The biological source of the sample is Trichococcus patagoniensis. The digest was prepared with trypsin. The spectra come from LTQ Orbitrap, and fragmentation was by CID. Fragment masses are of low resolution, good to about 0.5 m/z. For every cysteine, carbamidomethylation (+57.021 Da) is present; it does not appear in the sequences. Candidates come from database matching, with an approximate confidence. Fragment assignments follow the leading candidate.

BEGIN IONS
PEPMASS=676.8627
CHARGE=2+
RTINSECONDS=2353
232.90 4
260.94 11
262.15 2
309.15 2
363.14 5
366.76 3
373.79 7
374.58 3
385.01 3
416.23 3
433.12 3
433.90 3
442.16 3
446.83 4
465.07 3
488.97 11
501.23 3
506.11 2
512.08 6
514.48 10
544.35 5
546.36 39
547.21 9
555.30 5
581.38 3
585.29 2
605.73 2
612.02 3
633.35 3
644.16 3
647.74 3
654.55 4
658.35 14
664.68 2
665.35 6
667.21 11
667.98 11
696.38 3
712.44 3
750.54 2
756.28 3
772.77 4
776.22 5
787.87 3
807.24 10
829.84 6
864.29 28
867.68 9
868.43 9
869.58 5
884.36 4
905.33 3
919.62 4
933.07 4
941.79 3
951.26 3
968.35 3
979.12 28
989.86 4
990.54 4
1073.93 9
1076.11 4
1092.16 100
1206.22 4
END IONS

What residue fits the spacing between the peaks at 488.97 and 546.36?
The interval measures 57.39 and matches glycine (G), residue mass 57.02.

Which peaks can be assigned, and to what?
232.90 -> a2 | 260.94 -> b2 | 363.14 -> y3 | 488.97 -> b4 | 546.36 -> b5 | 807.24 -> y7 | 864.29 -> y8 | 979.12 -> y9 | 990.54 -> b9 | 1092.16 -> y10

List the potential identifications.
LFLDGPYLATDK
Estimated confidence: confident, 99%

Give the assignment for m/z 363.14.
The annotation at m/z 363.14 is y3, which stands for the last 3 residues (TDK), charge 1+.

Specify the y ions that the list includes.
y3, y7, y8, y9 and y10.